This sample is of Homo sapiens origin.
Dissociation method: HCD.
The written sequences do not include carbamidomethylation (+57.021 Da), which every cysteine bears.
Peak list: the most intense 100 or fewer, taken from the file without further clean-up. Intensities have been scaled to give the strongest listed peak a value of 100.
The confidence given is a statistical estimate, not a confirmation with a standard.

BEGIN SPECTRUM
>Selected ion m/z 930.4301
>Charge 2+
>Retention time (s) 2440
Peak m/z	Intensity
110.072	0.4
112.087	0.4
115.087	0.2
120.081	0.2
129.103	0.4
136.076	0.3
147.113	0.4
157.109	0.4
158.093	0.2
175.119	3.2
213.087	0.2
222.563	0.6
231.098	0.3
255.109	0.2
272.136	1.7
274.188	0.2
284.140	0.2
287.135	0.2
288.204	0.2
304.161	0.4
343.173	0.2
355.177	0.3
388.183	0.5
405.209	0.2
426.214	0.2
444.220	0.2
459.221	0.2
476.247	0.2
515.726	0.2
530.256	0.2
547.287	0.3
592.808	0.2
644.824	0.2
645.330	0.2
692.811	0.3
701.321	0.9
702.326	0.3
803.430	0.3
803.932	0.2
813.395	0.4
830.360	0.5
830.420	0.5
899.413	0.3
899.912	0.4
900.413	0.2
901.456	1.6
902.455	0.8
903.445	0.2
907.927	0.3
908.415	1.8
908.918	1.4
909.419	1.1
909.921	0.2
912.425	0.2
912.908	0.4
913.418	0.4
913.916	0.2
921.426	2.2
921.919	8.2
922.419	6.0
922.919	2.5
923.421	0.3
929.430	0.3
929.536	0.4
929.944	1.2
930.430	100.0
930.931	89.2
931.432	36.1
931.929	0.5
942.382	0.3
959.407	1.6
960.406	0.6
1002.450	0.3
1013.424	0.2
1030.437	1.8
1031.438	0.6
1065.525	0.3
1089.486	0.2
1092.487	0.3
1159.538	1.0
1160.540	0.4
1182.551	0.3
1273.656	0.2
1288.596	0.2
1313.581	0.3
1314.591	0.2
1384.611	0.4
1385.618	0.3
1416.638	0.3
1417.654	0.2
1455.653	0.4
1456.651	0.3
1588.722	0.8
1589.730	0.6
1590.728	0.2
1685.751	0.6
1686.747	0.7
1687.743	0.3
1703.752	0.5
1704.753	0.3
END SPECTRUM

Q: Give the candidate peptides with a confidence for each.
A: RDATGAEEEAPWAATER 99%

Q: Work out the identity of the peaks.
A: 112.09 imm(R-NH3) | 157.11 y1-H2O | 158.09 y1-NH3 | 175.12 y1 | 213.09 internal TE-H2O | 231.10 internal TE | 255.11 b2-NH3 | 272.14 b2 | 284.14 internal PW | 287.14 y2-NH3 | 304.16 y2 | 343.17 b3 | 355.18 internal APW | 388.18 y3-NH3 | 405.21 y3 | 426.21 b4-H2O | 444.22 b4 | 459.22 y4-NH3 | 476.25 y4 | 515.73 b10(2+) | 530.26 y5-NH3 | 547.29 y5 | 692.81 b13(2+) | 701.32 b7 | 702.33 b7+i | 813.40 y7-NH3 | 830.36 b8 | 830.42 y7 | 901.46 y8 | 902.46 y8+i | 921.43 prec-H2O(2+) | 921.92 prec-NH3(2+) | 922.42 prec-NH3(2+)+i | 922.92 prec-NH3(2+)+2i | 923.42 prec-NH3(2+)+3i | 930.43 prec(2+) | 930.93 prec(2+)+i | 931.43 prec(2+)+2i | 931.93 prec(2+)+3i | 942.38 b9-NH3 | 959.41 b9 | 960.41 b9+i | 1002.45 a10 | 1013.42 b10-NH3 | 1030.44 b10 | 1031.44 b10+i | 1159.54 y10 | 1160.54 y10+i | 1313.58 b12 | 1314.59 b12+i | 1384.61 b13 | 1385.62 b13+i | 1416.64 y13 | 1455.65 b14 | 1456.65 b14+i | 1588.72 y15 | 1589.73 y15+i | 1590.73 y15+2i | 1685.75 b16 | 1686.75 b16+i | 1687.74 b16+2i | 1703.75 y16 | 1704.75 y16+i

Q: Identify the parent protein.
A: Malonyl-CoA-acyl carrier protein transacylase, mitochondrial (MCAT, Q8IVS2), residues 40 to 56.

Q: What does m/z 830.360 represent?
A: Peak at m/z 830.360, assigned b8: the first 8 residues (RDATGAEE), charge 1+.

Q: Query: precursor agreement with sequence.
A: Referenced to the computed m/z of 930.4296, the error is +0.6 ppm.

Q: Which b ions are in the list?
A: b2, b3, b4, b7, b8, b9, b10, b12, b13, b14 and b16.